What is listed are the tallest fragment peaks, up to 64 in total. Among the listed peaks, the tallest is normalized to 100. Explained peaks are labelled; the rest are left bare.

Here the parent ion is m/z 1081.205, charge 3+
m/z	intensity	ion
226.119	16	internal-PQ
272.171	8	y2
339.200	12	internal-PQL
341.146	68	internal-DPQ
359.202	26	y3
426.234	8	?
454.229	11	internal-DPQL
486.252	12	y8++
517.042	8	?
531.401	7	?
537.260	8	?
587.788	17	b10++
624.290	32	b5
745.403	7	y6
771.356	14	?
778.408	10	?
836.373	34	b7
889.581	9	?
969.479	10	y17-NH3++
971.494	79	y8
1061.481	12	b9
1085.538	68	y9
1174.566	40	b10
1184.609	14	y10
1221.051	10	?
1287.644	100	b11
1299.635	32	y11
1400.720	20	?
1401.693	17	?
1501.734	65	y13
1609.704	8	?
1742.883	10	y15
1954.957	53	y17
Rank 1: MQHLNPDPQLIPDQITTDVNPEC(pam)LVSPR [likely]
Observed mass: 3240.593 Da

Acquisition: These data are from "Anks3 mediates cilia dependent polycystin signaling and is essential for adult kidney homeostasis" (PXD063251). The specimen is from Mus musculus. Proteolysis: trypsin. Spectra from Q Exactive Plus.